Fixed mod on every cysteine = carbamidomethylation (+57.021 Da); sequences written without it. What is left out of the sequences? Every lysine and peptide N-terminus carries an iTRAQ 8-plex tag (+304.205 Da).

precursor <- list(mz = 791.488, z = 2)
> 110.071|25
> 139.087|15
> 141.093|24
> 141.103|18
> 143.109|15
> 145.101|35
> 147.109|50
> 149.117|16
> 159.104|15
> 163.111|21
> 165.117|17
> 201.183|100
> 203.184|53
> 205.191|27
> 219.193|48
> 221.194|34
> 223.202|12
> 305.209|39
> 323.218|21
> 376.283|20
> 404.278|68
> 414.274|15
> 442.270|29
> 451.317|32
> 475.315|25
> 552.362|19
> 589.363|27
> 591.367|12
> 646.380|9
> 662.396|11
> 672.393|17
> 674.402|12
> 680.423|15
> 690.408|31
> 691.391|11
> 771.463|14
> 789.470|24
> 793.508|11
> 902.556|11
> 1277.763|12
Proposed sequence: VANTVIQTK
Match probability: 0.99
Mods: only the fixed ones
Elemental formula: C56[13C]14H124N18[15N]2O20
Theoretical neutral mass: 1580.9711 Da
Bond coverage: 8 of 8
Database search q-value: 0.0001
Observed mass: 1580.961 Da
Stretches of unproven order: none
Fragment matches:
y1 +K	451.317
y2 +T	552.362
y3 +Q	680.423
y4 +I	793.508
b1 +V	404.278
b2 +A	475.315
b3 +N	589.363
b4 +T	690.408
b5 +V	789.470
b6 +I	902.556
b4-18	672.393
b5-18	771.463
a1	376.283
tag ion	305.209

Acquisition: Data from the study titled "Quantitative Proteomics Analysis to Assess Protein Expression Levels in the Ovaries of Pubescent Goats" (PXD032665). The sample was obtained from Capra hircus. Experimental condition: strain: Anhui white goat; material: ovary; itraq mix: prepubertal and pubertal ovaries. Enzyme: trypsin. The instrument in this experiment was Q Exactive HF.